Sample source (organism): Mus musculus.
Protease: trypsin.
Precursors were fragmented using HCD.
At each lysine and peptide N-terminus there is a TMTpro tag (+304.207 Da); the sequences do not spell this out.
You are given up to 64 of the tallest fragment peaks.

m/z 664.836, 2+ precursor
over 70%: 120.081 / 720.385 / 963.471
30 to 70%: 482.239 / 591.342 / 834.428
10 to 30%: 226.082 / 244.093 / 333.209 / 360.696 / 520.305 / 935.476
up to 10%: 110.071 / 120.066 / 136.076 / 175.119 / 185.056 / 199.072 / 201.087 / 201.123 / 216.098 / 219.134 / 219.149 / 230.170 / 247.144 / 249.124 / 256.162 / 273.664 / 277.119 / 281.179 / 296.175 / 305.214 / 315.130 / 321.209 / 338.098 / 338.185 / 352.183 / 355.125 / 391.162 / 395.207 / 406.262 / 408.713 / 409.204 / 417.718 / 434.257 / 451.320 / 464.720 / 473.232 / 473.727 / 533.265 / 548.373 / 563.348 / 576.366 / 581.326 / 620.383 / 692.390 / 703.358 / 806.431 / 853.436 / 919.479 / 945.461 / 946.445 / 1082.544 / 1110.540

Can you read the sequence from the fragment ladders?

Taking the precursor at m/z 664.836 with its charge of 2+, we get a neutral mass of 1327.657 Da.

The b ions, taken from the N-terminus, build up from a proton (1.007):
b1 406.262: +405.255 = T with the terminal +304.21
b2 520.305: +114.043 = N
b3 591.342: +71.037 = A
b4 720.385: +129.043 = E
b5 834.428: +114.043 = N
b6 963.471: +129.043 = E
b7 1110.540: +147.069 = F
Delta (MH+ - H2O - last b): 200.11 = a gap (could be L/I + S, or T + V, in either order)

Partial sequence: TNAENEF[gap 200.11].

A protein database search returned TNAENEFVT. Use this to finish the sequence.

Gap 200.11 -> VT (200.116)
Its calculated mass is 1327.658 Da, and the precursor gives 1327.657.

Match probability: 99%
Explained peaks: 120.066 -> y1, 120.081 -> imm. F, 201.087 -> internal-AE, 201.123 -> y2-18, 216.098 -> internal-EN-28, 219.134 -> y2, 219.149 -> internal-FV-28, 226.082 -> internal-EN-18, 244.093 -> internal-EN, 247.144 -> internal-FV, 249.124 -> internal-EF-28, 277.119 -> internal-EF, 305.214 -> cleaved tag, 315.130 -> internal-NAE, 391.162 -> internal-NEF, 406.262 -> b1, 520.305 -> b2, 563.348 -> a3, 591.342 -> b3, 692.390 -> a4, 703.358 -> b4-17, 720.385 -> b4, 806.431 -> a5, 834.428 -> b5, 935.476 -> a6, 945.461 -> b6-18, 946.445 -> b6-17, 963.471 -> b6, 1082.544 -> a7, 1110.540 -> b7